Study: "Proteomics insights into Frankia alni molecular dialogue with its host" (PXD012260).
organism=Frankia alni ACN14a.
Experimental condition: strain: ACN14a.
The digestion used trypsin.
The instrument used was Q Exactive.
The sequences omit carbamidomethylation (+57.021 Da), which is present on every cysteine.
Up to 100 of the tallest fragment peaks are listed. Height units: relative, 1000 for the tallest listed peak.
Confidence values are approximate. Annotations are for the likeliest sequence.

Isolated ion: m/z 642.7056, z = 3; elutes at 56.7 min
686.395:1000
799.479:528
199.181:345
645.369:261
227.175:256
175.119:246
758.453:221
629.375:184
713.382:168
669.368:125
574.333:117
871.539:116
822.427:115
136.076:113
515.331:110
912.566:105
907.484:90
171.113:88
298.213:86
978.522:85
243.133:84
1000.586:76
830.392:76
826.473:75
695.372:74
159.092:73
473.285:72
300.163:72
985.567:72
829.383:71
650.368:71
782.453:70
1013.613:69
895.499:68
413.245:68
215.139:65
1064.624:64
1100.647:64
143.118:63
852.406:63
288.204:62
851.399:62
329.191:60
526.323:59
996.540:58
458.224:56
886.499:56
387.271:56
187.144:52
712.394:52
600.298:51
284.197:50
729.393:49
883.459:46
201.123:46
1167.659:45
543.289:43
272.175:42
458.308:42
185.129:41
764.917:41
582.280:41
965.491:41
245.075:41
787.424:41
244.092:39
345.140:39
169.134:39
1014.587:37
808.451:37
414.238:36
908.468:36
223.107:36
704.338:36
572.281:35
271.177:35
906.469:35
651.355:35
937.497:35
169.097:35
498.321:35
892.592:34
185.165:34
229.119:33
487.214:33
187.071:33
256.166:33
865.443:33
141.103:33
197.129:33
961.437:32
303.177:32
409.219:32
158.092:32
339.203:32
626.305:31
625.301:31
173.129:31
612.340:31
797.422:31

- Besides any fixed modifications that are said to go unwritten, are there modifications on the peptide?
  None to report.

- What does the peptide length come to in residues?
  20 residues in total.

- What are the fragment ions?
  internal-IG-CO (143.12); y1-NH3 (158.09); internal-IG (171.11); internal-LS-CO (173.13); y1 (175.12); internal-LA (185.13); internal-GE (187.07); internal-TL-CO (187.14); internal-TL-H2O (197.13); a2 (199.18); internal-LS (201.12); internal-TL (215.14); b2 (227.18); internal-EL (243.13); internal-GGE (244.09); internal-LAA (256.17); y2-NH3 (271.18); internal-LIG (284.20); y2 (288.20); b3 (298.21); internal-TGGE (345.14); y3 (387.27); y4 (458.31); y5 (515.33); y6-NH3 (612.34); y6 (629.38); y7-NH3 (669.37); y7 (686.40); b8-H2O (695.37); b8 (713.38); y8-NH3 (782.45); y8 (799.48); b9-H2O (808.45); b9 (826.47); b10-H2O (895.50); y9 (912.57); b11-H2O (996.54); y10 (1013.61); y11 (1100.65)

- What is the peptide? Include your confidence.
  * ILAATGGELSTLIGNGAVLR, 0.99

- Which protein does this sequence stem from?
  Transcriptional accessory protein (FRAAL0492, Q0RTD4), residues 590 to 609.